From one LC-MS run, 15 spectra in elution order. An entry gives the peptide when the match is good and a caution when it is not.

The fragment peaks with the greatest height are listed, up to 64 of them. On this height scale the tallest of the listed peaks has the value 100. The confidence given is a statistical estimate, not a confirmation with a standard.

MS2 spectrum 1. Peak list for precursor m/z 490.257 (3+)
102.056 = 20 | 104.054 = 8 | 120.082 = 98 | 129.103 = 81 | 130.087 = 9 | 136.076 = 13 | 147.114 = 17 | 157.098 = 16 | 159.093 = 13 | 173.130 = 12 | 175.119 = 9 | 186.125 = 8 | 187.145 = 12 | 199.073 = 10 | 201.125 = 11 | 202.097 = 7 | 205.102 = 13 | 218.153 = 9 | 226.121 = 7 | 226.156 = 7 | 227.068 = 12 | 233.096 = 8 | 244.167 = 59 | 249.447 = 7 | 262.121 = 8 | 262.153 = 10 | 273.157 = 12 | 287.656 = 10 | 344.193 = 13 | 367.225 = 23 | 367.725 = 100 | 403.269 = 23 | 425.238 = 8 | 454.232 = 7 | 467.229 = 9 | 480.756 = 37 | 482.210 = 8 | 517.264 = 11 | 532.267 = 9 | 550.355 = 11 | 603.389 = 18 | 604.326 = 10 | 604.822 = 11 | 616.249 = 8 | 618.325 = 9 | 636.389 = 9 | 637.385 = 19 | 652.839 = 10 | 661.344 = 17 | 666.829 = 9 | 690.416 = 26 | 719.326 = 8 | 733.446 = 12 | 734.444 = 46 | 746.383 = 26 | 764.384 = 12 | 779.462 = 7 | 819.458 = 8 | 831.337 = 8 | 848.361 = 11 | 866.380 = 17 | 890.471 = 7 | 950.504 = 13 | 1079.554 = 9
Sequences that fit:
1. FNKEMESLSGKAK (prob. 0.99)
Order not shown by the fragments: L8-S9, G10-K11
Peak assignments:
147.114,y1
218.153,y2
403.269,y4
603.389,y6
690.416,y7
819.458,y8
950.504,y9
1079.554,y10
604.326,y11++
661.344,y12++
262.121,b2
866.380,b7
129.103,y1-H2O
130.087,y1-NH3
201.125,y2-NH3
652.839,y12-NH3++
848.361,b7-H2O
273.157,int. SGK
344.193,int. SGKA
102.056,E immonium
104.054,M immonium
120.082,F immonium

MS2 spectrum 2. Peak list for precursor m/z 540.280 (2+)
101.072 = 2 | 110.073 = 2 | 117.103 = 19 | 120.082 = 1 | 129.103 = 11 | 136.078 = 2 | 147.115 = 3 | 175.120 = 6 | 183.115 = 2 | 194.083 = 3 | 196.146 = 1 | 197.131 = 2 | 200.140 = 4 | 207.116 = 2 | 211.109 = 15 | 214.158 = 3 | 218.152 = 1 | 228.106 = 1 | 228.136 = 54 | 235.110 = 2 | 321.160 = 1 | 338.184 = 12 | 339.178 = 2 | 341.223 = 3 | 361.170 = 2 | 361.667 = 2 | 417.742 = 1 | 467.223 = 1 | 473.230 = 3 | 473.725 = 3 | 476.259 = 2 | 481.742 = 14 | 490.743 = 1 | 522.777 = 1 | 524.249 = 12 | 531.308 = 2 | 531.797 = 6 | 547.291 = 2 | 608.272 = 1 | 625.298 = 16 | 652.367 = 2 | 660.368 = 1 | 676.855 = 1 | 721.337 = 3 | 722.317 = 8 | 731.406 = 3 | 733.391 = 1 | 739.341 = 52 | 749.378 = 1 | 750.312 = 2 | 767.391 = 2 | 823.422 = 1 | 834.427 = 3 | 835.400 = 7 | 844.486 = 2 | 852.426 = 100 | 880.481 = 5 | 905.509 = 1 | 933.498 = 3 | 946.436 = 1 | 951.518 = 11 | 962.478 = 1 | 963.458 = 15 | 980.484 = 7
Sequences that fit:
1. VQINTGEYR (prob. 0.99)
Order not shown by the fragments: none
Peak assignments:
175.120,y1
338.184,y2
467.223,y3
524.249,y4
625.298,y5
739.341,y6
852.426,y7
980.484,y8
490.743,y8++
228.136,b2
341.223,b3
321.160,y2-NH3
608.272,y5-NH3
721.337,y6-H2O
722.317,y6-NH3
361.170,y6-H2O++
835.400,y7-NH3
962.478,y8-H2O
963.458,y8-NH3
481.742,y8-H2O++
211.109,b2-NH3
200.140,a2
101.072,Q immonium
136.078,Y immonium

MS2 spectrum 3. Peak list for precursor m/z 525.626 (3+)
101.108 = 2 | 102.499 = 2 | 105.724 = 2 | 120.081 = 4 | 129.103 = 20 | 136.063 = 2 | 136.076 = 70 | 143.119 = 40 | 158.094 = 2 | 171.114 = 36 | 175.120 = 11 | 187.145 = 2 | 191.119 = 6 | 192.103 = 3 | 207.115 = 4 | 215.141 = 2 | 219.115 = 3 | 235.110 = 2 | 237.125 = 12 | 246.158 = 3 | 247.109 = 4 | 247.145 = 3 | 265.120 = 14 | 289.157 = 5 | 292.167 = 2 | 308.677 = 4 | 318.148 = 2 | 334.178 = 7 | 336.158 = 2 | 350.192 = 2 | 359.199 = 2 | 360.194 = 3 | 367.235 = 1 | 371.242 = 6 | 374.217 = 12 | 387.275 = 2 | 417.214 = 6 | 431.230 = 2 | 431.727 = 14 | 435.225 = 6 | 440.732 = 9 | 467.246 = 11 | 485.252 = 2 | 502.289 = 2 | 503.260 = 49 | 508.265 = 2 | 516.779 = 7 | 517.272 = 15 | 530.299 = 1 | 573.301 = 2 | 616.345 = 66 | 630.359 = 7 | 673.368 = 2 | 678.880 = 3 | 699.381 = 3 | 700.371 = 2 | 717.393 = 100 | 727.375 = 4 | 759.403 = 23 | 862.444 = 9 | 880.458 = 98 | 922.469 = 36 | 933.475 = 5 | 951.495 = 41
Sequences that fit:
1. K[Acetyl]ELFQAVTIQEAR (prob. 0.80)
2. [Acetyl]-KELFQAVTIQEAR (prob. 0.15)
Localization is not certain.
Peak assignments (first sequence):
175.120,y1
246.158,y2
503.260,y4
616.345,y5
308.677,y5++
717.393,y6
359.199,y6++
759.403,b6
158.094,y1-NH3
485.252,y4-H2O
699.381,y6-H2O
700.371,y6-NH3
350.192,y6-H2O++
573.301,y10-NH3++
143.119,a1
120.081,F immonium
Further peaks fit a co-eluting peptide: VAYTIEQAR/2 at m/z 525.79, with b2 171.114, b3 334.178, y3 374.217, b4 435.225, y7 880.458, y8 951.495

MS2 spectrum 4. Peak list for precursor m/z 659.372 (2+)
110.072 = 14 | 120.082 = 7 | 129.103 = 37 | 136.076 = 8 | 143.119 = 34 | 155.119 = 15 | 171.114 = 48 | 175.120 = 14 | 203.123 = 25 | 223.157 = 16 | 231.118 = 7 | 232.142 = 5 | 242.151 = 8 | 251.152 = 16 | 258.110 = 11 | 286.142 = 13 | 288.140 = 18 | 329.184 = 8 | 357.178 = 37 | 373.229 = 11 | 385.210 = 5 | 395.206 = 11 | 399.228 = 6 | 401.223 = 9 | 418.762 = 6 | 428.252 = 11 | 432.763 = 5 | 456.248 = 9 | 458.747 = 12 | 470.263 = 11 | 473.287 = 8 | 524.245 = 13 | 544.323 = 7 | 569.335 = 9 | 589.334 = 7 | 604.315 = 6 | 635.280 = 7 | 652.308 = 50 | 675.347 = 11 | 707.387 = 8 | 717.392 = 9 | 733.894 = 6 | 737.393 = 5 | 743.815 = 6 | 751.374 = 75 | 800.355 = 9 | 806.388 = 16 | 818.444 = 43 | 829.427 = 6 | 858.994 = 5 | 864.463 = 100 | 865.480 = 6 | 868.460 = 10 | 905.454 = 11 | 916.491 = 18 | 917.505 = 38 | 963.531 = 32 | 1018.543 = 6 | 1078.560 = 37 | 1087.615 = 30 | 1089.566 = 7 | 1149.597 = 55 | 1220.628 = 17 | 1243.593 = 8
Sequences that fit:
1. VMGLVTQSDIVR (prob. 0.90)
Order not shown by the fragments: V1-M2, S8-V11
Peak assignments:
175.120,y1
589.334,y5
717.392,y6
818.444,y7
917.505,y8
1087.615,y10
231.118,b2
288.140,b3
401.223,b4
203.123,a2
373.229,a4

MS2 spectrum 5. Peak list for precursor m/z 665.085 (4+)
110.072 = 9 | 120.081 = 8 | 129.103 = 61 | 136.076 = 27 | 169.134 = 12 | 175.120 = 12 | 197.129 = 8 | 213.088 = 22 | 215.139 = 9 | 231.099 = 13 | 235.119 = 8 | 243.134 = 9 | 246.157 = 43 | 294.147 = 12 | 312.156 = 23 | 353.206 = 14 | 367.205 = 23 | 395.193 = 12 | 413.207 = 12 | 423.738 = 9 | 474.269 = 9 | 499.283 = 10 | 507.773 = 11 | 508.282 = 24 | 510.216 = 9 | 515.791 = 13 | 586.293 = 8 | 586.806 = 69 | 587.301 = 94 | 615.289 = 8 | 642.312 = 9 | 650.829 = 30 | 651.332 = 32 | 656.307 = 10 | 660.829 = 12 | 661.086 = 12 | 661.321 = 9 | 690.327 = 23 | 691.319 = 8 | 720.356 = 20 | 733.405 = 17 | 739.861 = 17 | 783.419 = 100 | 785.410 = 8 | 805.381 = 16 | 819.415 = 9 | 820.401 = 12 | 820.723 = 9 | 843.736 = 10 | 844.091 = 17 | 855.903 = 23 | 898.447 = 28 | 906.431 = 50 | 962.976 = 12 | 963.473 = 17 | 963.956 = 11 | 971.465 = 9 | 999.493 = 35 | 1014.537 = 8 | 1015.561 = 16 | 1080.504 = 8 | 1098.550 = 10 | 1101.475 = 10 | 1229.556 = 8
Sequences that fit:
1. KAGLEPHITTMVGYPWETREDAR (prob. 0.90)
Order not shown by the fragments: A2-E5, P6-H7, G13-D21
Peak assignments:
175.120,y1
246.157,y2
690.327,y11++
739.861,y12++
805.381,y13++
855.903,y14++
906.431,y15++
962.976,y16++
642.312,y16+++
720.356,y18+++
843.736,y22+++
499.283,b5
733.405,b7
367.205,b7++
423.738,b8++
474.269,b9++
120.081,b3-H2O++
515.791,b10-H2O++
660.829,precursor-NH3++++
110.072,H immonium
136.076,Y immonium
963.473,y16++ M+1

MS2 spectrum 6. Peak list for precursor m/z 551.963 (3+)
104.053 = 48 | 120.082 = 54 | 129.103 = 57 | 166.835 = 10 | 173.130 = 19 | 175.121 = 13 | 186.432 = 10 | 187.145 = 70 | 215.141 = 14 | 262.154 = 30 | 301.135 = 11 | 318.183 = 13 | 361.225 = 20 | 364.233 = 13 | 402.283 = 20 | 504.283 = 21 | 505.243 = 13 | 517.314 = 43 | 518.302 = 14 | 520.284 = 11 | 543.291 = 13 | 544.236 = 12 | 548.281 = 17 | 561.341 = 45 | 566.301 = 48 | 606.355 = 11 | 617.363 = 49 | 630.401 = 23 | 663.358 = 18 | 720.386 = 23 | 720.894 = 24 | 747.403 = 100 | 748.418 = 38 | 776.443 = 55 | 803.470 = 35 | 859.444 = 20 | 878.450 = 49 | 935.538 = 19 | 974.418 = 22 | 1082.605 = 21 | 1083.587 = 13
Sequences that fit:
1. LHIDSPLMGESLVSR (prob. 0.99)
Order not shown by the fragments: L1-I3, D4-S5, G9-E10, S11-L12
Peak assignments:
175.121,y1
262.154,y2
361.225,y3
561.341,y5
747.403,y7
878.450,y8
364.233,b3
566.301,b5
663.358,b6
776.443,b7
548.281,b5-H2O
104.053,M immonium

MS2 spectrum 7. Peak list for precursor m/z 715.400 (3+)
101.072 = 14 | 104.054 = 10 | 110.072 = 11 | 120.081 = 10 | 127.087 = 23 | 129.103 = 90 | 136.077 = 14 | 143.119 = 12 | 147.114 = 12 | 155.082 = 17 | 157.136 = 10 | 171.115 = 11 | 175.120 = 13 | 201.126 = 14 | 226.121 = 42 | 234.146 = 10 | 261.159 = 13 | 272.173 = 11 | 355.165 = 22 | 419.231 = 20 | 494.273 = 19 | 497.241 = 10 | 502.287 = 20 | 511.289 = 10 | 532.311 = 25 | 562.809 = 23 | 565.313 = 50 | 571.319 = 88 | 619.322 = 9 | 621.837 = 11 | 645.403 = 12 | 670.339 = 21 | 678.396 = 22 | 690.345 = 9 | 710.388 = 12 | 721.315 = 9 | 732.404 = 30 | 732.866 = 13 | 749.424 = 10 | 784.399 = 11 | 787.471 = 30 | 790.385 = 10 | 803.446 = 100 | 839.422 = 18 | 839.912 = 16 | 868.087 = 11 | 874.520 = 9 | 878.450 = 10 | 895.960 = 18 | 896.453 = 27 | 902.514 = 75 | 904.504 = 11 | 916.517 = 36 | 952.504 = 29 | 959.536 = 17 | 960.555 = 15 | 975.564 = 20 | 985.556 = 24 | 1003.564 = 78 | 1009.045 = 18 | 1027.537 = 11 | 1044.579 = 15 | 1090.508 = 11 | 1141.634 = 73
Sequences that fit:
1. LRYDALAVTPQEAAILSANK (prob. 0.99)
Order not shown by the fragments: L1-A5, S17-A18
Peak assignments:
147.114,y1
261.159,y2
419.231,y4
532.311,y5
645.403,y6
787.471,y8
916.517,y9
1044.579,y10
1141.634,y11
571.319,y11++
621.837,y12++
619.322,b5
732.404,b6
803.446,b7
902.514,b8
1003.564,b9
502.287,b9++
129.103,y1-H2O
1027.537,y10-NH3
562.809,y11-NH3++
127.087,b2-NH3++
985.556,b9-H2O
874.520,a8
975.564,a9
143.119,int. AV-CO
171.115,int. AV
201.126,int. VT
226.121,int. PQ
355.165,int. PQE
497.241,int. PQEAA
101.072,Q immonium
136.077,Y immonium

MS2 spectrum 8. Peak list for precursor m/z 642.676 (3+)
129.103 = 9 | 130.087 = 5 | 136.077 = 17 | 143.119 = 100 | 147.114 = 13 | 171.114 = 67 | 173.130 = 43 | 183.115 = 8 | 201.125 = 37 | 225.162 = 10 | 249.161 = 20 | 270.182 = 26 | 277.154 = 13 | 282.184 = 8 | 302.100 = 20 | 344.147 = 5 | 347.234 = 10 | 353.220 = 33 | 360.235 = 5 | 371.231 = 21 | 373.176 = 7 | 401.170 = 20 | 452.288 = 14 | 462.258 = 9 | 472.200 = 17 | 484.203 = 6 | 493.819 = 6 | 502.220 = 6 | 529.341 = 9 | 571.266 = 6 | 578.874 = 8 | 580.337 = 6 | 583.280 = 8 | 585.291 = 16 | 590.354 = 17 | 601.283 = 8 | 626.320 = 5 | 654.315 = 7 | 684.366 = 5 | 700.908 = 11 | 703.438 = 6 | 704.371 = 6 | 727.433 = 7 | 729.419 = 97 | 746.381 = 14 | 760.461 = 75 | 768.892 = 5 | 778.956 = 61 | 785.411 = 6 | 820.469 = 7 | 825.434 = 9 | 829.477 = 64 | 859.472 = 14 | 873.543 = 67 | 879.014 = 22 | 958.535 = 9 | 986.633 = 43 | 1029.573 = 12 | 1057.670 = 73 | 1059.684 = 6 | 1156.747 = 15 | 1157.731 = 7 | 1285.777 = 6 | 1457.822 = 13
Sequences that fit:
1. LYLESAGYAVIEAADGKR (prob. 0.90)
Order not shown by the fragments: L1-Y2, S5-Y8, E12-D15, G16-R18
Peak assignments:
360.235,y3
746.381,y7
859.472,y8
958.535,y9
1029.573,y10
704.371,y14++
768.892,y15++
825.434,y16++
277.154,b2
249.161,a2
136.077,Y immonium
Further peaks fit a co-eluting peptide: GIVTVGDEVAIIGIKDTVK/3 at m/z 643.05, with y1 147.114, b2 171.114, b3 270.182, b4 371.231, y4 462.258, y5 590.354, y6 703.438, y7 760.461, y8 873.543, y9 986.633, y10 1057.670, y12 1285.777, y14 1457.822

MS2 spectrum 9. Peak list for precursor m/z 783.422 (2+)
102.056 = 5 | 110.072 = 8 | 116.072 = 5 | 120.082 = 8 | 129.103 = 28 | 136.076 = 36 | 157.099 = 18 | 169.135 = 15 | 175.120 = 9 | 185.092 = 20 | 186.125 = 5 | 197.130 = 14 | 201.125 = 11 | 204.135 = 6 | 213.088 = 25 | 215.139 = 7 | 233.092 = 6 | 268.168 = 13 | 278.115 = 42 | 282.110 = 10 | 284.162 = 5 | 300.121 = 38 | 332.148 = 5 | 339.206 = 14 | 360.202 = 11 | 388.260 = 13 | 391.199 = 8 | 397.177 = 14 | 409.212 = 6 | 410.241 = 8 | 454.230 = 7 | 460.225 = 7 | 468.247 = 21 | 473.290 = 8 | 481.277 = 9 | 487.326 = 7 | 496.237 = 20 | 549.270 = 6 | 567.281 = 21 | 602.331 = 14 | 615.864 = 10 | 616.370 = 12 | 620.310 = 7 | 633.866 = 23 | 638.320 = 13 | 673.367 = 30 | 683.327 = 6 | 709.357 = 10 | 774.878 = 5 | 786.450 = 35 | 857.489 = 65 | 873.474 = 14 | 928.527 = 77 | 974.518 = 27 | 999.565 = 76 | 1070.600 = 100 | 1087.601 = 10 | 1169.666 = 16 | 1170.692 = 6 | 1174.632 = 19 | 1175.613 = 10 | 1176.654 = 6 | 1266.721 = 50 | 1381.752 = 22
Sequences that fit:
1. SPDPVAAAALAELGGAR (prob. 0.99)
Order not shown by the fragments: S1-P2, G14-A16
Peak assignments:
175.120,y1
360.202,y4
473.290,y5
602.331,y6
673.367,y7
786.450,y8
857.489,y9
928.527,y10
999.565,y11
1070.600,y12
1169.666,y13
1266.721,y14
633.866,y14++
1381.752,y15
185.092,b2
300.121,b3
397.177,b4
496.237,b5
567.281,b6
638.320,b7
709.357,b8
282.110,b3-H2O
549.270,b6-H2O
620.310,b7-H2O
157.099,a2
468.247,a5
169.135,int. PV-CO
197.130,int. PV
213.088,int. PD
268.168,int. PVA
339.206,int. PVAA
409.212,int. PDPV
410.241,int. PVAAA
481.277,int. PVAAAA
102.056,E immonium
Further peaks fit a co-eluting peptide: YNLSLTGDDVVALGK/2 at m/z 782.92, with y2 204.135, b2 278.115, y4 388.260, b3 391.199, y5 487.326, y9 873.474, y10 974.518, y11 1087.601, y12 1174.632

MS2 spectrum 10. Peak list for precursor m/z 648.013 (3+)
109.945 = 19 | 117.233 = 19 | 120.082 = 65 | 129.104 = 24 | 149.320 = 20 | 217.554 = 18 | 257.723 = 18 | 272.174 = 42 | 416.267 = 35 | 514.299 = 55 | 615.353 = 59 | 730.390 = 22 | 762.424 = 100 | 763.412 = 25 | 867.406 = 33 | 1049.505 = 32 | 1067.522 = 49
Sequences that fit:
1. FDDRVFSVTIFTIEPR (prob. 0.90)
Order not shown by the fragments: F1-S7, V8-T9, I13-E14, P15-R16
Peak assignments:
272.174,y2
514.299,y4
615.353,y5
762.424,y6
867.406,b7
1067.522,b9
1049.505,b9-H2O
120.082,F immonium

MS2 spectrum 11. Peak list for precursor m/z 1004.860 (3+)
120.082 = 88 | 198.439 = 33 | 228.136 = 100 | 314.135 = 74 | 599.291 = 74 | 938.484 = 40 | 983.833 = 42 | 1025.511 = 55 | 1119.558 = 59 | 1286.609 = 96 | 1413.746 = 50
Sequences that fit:
1. VQITAQEKGDLIM[Oxidation]IGIGGFSPLEGFM[Oxidation]TK (prob. 0.60)
Peak assignments:
599.291,y5
1025.511,y9
1286.609,y12
228.136,b2
938.484,b9-NH3
120.082,F immonium

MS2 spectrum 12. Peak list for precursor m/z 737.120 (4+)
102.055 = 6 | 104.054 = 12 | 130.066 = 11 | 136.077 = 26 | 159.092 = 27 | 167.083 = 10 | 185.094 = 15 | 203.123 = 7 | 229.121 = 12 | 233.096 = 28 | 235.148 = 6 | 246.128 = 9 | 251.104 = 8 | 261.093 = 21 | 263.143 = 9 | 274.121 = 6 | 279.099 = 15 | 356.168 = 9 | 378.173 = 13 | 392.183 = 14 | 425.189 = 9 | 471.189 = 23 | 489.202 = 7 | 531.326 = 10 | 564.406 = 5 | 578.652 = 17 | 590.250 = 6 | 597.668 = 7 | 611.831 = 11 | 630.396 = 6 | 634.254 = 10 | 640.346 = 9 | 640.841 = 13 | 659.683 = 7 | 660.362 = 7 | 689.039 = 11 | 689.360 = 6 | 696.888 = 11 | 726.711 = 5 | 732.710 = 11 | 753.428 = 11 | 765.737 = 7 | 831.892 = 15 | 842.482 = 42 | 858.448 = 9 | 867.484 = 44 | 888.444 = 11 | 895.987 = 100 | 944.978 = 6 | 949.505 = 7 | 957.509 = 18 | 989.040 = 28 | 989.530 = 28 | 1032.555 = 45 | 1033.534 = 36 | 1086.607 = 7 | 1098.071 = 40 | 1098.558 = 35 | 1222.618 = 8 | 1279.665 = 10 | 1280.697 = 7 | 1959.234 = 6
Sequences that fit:
1. EMLDYVMSWGPMLLGHKDPDVTAAIR (prob. 0.99)
Order not shown by the fragments: E1-M2, L3-D4, Y5-V6, P11-M12, H16-K17, P19-D20, T22-R26
Peak assignments:
531.326,y5
630.396,y6
842.482,y8
957.509,y9
611.831,y11++
1279.665,y12
640.346,y12++
696.888,y13++
753.428,y14++
867.484,y16++
578.652,y16+++
895.987,y17++
597.668,y17+++
989.040,y18++
659.683,y18+++
1032.555,y19++
1098.071,y20++
261.093,b2
489.202,b4
356.168,b3-H2O
471.189,b4-H2O
634.254,b5-H2O
102.055,a1
233.096,a2
229.121,int. LD
246.128,int. SW-CO
251.104,int. DY-CO
274.121,int. SW
279.099,int. DY
392.183,int. LDY
104.054,M immonium
136.077,Y immonium
159.092,W immonium

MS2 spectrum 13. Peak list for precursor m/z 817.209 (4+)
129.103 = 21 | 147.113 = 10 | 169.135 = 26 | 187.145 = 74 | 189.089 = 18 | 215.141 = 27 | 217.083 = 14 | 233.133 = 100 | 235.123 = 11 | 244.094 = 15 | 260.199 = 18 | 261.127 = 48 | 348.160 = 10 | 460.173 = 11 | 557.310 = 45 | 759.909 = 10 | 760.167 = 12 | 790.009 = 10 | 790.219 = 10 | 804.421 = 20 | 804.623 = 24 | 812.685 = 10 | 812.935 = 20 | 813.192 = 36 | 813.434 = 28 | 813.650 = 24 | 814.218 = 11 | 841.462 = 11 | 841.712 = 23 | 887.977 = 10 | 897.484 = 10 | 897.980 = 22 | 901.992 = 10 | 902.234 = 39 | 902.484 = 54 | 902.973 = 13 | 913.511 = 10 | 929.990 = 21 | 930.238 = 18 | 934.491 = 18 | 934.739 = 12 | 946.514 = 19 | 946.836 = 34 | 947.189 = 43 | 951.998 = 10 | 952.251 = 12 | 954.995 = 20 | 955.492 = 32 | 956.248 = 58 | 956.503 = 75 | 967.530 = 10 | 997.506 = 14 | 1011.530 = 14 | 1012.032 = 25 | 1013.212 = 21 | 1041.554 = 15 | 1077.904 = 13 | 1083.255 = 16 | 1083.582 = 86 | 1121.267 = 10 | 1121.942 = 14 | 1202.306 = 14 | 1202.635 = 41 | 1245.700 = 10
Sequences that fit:
1. TLTIPHLLNLQIDSYELFLQKDIPPTSR (prob. 0.90)
Order not shown by the fragments: T1-L2, T3-I4, P5-Q11, S14-L19, K21-I23, P24-R28
Peak assignments:
557.310,y5
913.511,y8
1041.554,y9
897.484,y15++
954.995,y16++
1011.530,y17++
946.514,y24+++
215.141,b2
187.145,a2
812.685,precursor-H2O++++
812.935,precursor-NH3++++
813.192,precursor-NH3++++ M+1
955.492,y16++ M+1
1012.032,y17++ M+1

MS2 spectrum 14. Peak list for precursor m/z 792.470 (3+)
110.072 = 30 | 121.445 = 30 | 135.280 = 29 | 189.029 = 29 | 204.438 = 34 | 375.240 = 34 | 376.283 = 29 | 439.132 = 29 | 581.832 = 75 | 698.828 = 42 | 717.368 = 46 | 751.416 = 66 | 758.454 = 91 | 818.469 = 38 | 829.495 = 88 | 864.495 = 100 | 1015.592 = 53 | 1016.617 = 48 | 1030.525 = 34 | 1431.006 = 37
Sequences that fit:
1. RPNPIGLSVVEVVSVAGNVLTVR (prob. 0.60)
Peak assignments:
375.240,y3
758.454,y7
829.495,y8
1015.592,y10
581.832,b11++

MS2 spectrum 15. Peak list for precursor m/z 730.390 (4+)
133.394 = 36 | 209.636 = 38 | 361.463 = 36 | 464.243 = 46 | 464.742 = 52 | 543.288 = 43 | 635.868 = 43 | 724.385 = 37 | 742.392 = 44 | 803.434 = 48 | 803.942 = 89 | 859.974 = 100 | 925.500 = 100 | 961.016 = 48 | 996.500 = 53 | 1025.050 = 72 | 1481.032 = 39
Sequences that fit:
1. RSDLAAQQGAAMLTALETLGDRVFEVR (prob. 0.90)
Order not shown by the fragments: R1-A5, A6-Q7, T14-R27
Peak assignments:
803.434,y14++
859.974,y15++
925.500,y16++
961.016,y17++
1025.050,y19++
543.288,b5
742.392,b7
464.243,b9++
724.385,b7-H2O
464.742,b9++ M+1
803.942,y14++ M+1

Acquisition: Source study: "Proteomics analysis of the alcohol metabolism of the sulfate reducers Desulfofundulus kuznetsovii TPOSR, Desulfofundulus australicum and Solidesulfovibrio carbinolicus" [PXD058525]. Cleaved with trypsin. The spectra come from Orbitrap Exploris 480, and fragmentation was by HCD.